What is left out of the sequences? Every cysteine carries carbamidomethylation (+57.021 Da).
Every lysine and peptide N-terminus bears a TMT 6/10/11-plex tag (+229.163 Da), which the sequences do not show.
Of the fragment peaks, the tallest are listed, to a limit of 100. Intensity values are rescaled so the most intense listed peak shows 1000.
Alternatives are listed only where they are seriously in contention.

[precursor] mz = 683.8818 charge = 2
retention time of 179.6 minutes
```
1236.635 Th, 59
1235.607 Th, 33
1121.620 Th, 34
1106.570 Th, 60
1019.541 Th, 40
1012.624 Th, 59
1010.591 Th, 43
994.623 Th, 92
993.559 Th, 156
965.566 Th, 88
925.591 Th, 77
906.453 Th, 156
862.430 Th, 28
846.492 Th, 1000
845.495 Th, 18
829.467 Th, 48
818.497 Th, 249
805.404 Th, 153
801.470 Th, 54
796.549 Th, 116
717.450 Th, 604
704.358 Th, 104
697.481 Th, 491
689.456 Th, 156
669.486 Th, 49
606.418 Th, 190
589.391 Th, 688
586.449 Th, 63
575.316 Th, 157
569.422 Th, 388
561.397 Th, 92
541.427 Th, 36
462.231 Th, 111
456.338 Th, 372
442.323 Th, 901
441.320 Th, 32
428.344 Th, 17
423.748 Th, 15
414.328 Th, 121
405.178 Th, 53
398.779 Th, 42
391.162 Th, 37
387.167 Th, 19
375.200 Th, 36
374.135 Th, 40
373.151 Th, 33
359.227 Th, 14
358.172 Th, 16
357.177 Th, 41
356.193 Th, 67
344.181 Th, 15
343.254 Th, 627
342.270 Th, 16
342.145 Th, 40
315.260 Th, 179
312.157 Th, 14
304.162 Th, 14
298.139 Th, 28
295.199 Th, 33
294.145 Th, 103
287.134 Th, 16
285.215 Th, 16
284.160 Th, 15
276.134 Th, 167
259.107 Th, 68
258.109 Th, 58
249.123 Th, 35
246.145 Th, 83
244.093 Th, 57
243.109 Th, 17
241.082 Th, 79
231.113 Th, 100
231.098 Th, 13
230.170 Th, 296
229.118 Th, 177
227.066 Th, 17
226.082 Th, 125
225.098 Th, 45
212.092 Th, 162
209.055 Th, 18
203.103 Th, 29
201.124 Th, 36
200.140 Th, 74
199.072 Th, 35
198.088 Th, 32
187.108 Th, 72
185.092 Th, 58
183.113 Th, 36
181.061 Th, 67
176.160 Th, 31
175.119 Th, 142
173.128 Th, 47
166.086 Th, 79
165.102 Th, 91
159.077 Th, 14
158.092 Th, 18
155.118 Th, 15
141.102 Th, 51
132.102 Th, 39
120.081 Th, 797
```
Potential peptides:
#1 LVFQEFQNI - 99%
PTMs: only the fixed ones | Formula: C62[13C]4H100N13[15N]O17 | Theoretical neutral mass: 1365.7495 Da | Matched intensity: 57% | Bonds covered: 8 of 8 | From protein: Annexin A10 (ANXA10, Q9UJ72) | Observed mass: 1365.749 Da | Specificity: one end was not made by the enzyme | Order taken from the database: none
Ion assignments: immonium F 120.081, y1 132.102, y2-NH3 229.118, cleaved tag 230.170, internal-QN 243.109, y2 246.145, internal-QE 258.109, internal-FQ 276.134, a1 315.260, b1 343.254, y3-H2O 356.193, y3-NH3 357.177, internal-VFQ 375.200, internal-FQE-H2O 387.167, internal-FQE 405.178, a2 414.328, b2 442.323, a3 561.397, b3 589.391, a4 689.456, b4 717.450, a5 818.497, b5-NH3 829.467, b5 846.492, a6 965.566, b6 993.559, b7 1121.620

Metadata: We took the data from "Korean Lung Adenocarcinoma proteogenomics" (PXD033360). Sample organism: Homo sapiens. Recorded for this sample: material: lung tissue; clinical group: never-smoker lung adenocarcinoma without EGFR or ALK alteration; extract: tryptic peptides, high-pH reversed-phase fraction, global proteome; fraction: 12. Proteins were digested with trypsin. Instrument and fragmentation method: Q Exactive, HCD.